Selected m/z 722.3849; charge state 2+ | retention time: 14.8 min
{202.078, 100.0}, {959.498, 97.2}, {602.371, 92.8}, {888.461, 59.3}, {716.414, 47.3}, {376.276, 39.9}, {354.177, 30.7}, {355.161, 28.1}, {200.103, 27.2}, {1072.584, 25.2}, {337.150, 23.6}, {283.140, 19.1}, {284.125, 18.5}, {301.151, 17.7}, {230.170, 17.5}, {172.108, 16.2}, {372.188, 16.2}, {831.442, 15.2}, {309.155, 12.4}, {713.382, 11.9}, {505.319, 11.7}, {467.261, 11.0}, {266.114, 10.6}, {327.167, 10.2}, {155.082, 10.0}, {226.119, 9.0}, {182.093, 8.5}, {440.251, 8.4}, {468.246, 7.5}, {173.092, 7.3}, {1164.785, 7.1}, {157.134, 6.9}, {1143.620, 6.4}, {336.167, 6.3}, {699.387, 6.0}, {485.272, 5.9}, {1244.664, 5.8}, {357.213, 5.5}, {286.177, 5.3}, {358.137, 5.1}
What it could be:
1. QATAIAGDNPEK[+229.1629] (very strong, 99%)
PTMs: a TMT 6/10/11-plex tag on K12
Theoretical neutral mass: 1442.7568 Da
Error: -1.1 ppm
Matched intensity: 78%
Bond coverage: 10 of 11
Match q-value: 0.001
Measured neutral mass: 1442.755 Da
Residues the ladder does not order: Q1-A2
Peak labels:
{202.078, 100.0} "none", {959.498, 97.2} "y7", {602.371, 92.8} "y3", {888.461, 59.3} "y6", {716.414, 47.3} "y4", {376.276, 39.9} "y1", {354.177, 30.7} "b4-H2O", {355.161, 28.1} "b4-NH3", {200.103, 27.2} "b2", {1072.584, 25.2} "y8", {337.150, 23.6} "none", {283.140, 19.1} "b3-H2O", {284.125, 18.5} "b3-NH3", {301.151, 17.7} "b3", {230.170, 17.5} "intact tag", {172.108, 16.2} "a2", {372.188, 16.2} "b4", {831.442, 15.2} "y5", {309.155, 12.4} "none", {713.382, 11.9} "precursor-H2O²⁺", {505.319, 11.7} "y2", {467.261, 11.0} "b5-H2O", {266.114, 10.6} "none", {327.167, 10.2} "none", {155.082, 10.0} "int AT-H2O", {226.119, 9.0} "none", {182.093, 8.5} "b2-H2O", {440.251, 8.4} "none", {468.246, 7.5} "b5-NH3", {173.092, 7.3} "int AT", {1164.785, 7.1} "none", {157.134, 6.9} "none", {1143.620, 6.4} "y9", {336.167, 6.3} "none", {699.387, 6.0} "y4-NH3", {485.272, 5.9} "b5", {1244.664, 5.8} "y10", {357.213, 5.5} "int ATAI", {286.177, 5.3} "int TAI", {358.137, 5.1} "int AGDN"

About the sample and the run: Organism: Chryseobacterium sp. P567. Experimental condition: strain: WX1; material: cells; time: 24 h; medium: doxycycline degradation medium. Digested with trypsin. Fragmentation was carried out by HCD, with Orbitrap Exploris 480 as the instrument.